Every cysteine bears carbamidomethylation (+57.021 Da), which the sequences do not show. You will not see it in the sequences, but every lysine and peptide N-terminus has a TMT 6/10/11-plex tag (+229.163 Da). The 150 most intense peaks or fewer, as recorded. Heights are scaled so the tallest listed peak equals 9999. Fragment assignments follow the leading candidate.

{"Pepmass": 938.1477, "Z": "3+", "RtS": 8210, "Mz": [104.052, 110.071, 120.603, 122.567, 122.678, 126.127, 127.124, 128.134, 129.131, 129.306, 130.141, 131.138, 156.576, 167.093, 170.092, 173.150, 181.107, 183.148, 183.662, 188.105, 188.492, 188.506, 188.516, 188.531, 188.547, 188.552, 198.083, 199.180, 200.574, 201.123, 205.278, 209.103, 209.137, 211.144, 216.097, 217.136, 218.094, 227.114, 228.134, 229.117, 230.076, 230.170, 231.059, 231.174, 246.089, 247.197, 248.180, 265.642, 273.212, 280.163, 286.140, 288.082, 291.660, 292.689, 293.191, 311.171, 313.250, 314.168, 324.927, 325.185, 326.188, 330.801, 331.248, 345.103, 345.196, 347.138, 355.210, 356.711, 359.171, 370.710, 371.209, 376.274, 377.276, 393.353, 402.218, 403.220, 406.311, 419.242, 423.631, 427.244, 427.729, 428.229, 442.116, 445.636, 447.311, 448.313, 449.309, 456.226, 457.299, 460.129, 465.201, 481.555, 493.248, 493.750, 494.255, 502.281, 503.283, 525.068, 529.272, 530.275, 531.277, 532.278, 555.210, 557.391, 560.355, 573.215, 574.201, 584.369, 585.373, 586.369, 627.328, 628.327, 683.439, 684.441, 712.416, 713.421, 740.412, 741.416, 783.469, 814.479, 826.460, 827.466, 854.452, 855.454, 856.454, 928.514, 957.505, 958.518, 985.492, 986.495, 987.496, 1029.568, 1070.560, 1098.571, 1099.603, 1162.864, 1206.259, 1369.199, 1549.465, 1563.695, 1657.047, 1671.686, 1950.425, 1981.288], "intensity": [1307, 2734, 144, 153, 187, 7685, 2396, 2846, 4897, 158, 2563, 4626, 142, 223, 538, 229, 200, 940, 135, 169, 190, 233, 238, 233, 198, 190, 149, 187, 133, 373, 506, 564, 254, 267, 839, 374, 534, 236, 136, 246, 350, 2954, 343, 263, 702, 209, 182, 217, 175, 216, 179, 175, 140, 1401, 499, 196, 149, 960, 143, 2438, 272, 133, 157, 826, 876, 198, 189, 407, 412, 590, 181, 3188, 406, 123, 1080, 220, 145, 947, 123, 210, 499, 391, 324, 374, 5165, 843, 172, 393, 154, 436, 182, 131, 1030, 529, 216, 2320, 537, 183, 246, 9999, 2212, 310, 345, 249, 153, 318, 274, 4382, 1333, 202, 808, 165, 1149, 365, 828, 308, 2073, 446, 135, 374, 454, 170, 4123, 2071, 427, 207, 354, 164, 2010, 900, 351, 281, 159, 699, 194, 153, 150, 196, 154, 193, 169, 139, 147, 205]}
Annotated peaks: {"104.05": "M immonium", "110.07": "H immonium", "126.13": "reporter ion", "127.12": "reporter ion", "128.13": "reporter ion", "129.13": "reporter ion", "130.14": "reporter ion", "131.14": "reporter ion", "181.11": "int(HA-CO)", "183.15": "int(PL-CO)", "188.11": "int(TN-CO)", "198.08": "int(TN-H2O)", "201.12": "int(LD-CO)", "209.10": "int(HA)", "211.14": "int(PL)", "216.10": "int(TN)", "218.09": "int(NM-CO)", "228.13": "int(LN)", "229.12": "int(LD)", "230.08": "int(DGG)", "230.17": "tag ion", "231.06": "int(DD)", "231.17": "tag ion iso1", "246.09": "int(NM)", "286.14": "int(GDL)", "288.08": "int(DDG)", "292.69": "y3++", "293.19": "y3++ iso1", "325.19": "int(PLN)", "326.19": "int(PLN) iso1", "345.10": "int(DDGG)", "345.20": "b1", "347.14": "int(TNM)", "359.17": "int(LNM)", "376.27": "y1", "377.28": "y1 iso1", "402.22": "b2", "403.22": "b2 iso1", "447.31": "y2", "448.31": "y2 iso1", "449.31": "y2 iso2", "456.23": "int(PLNM)", "502.28": "a3", "503.28": "a3 iso1", "530.28": "b3", "531.28": "b3 iso1", "532.28": "b3 iso2", "584.37": "y3", "585.37": "y3 iso1", "586.37": "y3 iso2", "627.33": "b4", "628.33": "b4 iso1", "683.44": "y4", "684.44": "y4 iso1", "712.42": "a5", "713.42": "a5 iso1", "740.41": "b5", "741.42": "b5 iso1", "814.48": "y5", "826.46": "a6", "827.47": "a6 iso1", "854.45": "b6", "855.45": "b6 iso1", "856.45": "b6 iso2", "928.51": "y6", "957.51": "a7", "958.52": "a7 iso1", "985.49": "b7", "986.50": "b7 iso1", "987.50": "b7 iso2", "1029.57": "y7", "1098.57": "b8"}
Likeliest peptide: DGQPLNMILDDGGDLTNMVHAK (firm, 99%)
PTMs: only the fixed ones; Chemical formula: C114[13C]8H200N30[15N]2O39S2; Monoisotopic mass: 2811.4301 Da; Share of listed intensity explained: 84%; Order not fixed by the main ion series: L9-L15

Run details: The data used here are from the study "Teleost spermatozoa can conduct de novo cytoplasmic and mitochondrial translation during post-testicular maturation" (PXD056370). Sample organism: Sparus aurata. The digestion used trypsin. Fragmentation by HCD.